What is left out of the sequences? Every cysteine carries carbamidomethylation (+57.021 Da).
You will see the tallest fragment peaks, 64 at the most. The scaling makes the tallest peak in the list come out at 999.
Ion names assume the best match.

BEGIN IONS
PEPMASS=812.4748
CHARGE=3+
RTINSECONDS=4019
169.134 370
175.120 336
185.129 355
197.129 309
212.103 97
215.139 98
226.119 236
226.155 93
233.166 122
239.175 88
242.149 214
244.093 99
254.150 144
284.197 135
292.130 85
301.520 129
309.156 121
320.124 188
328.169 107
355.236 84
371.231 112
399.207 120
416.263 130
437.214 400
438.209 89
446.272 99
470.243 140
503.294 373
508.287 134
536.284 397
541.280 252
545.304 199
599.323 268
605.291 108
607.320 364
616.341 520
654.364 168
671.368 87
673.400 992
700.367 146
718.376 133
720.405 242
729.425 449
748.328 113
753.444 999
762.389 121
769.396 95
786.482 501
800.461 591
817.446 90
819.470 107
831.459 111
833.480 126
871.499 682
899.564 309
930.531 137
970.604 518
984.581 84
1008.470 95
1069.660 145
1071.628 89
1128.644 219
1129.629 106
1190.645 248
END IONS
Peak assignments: 175.120 -> y1, 446.272 -> y4, 503.294 -> y5, 673.400 -> y7, 786.482 -> y8, 899.564 -> y9, 970.604 -> y10, 1069.660 -> y11, 753.444 -> y15²⁺, 242.149 -> b3, 605.291 -> b6, 718.376 -> b7, 831.459 -> b8, 930.531 -> b9, 700.367 -> b7-H2O, 284.197 -> int VAI, 309.156 -> int PPN, 355.236 -> int AILG, 437.214 -> int PPNQ, 536.284 -> int PPNQV, 607.320 -> int PPNQVA
Peptide call: GALFDTIIVPPNQVAILGIGATVR - 0.99
Mods: none
Elemental formula: C112H187N29O31
Mass error: +3.2 ppm
Matched intensity: 45%
Protein: Dihydrolipoamide acetyltransferase component of pyruvate dehydrogenase complex (sucB, A0ABY6I6W8)
Residues: 526-549
Taxon: Streptomyces peucetius

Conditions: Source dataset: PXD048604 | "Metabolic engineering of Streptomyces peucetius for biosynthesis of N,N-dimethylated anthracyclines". Species of origin: Streptomyces peucetius subsp. caesius. Peptides were produced with trypsin as the protease. The instrument in this experiment was Q Exactive HF; ions were fragmented by HCD.